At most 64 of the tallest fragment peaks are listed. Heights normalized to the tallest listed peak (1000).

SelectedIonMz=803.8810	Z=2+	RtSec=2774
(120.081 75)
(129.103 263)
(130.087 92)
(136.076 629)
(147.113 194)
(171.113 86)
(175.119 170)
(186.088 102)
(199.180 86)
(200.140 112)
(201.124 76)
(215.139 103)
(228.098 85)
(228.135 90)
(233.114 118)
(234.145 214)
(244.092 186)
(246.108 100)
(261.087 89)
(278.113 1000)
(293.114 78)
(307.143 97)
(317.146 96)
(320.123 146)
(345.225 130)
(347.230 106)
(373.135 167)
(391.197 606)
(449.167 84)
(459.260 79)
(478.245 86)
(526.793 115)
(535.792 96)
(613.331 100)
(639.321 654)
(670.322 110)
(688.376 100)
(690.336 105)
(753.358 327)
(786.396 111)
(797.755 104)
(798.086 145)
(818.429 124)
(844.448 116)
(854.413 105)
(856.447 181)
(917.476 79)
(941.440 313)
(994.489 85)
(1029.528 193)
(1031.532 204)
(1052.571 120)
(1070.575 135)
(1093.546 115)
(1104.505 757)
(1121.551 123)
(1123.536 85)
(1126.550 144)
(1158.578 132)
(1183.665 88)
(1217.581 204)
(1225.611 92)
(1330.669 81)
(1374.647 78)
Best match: DQELTGTVEIVDC(cam)K, very likely, 90%
Molecular formula: C66H111N17O27S
Precursor error: -5.1 ppm
Explained intensity: 10%
Backbone bonds with an ion: 5 of 13
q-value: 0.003
Protein: Acyltransferase 3 domain-containing protein (PSYICH_LOCUS7942, A0A9P0CVX9)
Position in protein: 130-143
Organism: Psylliodes chrysocephalus
Measured neutral mass: 1605.747 Da
Residues the ladder does not order: D1-Q2, T5-D12
Matched peaks:
* 129.103 = y1-H2O
* 147.113 = y1
* 244.092 = b2
* 373.135 = b3
* 1121.551 = y10
* 307.143 = y2
* 130.087 = y1-NH3

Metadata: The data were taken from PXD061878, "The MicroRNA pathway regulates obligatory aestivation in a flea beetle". The specimen is from Psylliodes chrysocephalus. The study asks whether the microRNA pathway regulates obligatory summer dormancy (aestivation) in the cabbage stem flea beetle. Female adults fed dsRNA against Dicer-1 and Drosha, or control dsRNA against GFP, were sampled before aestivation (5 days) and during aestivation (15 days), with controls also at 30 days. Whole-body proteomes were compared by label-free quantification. The sample: material: whole body, adult females (pool of 4). The peptides result from digestion with trypsin. The instrument was Q Exactive, and the fragmentation method was HCD.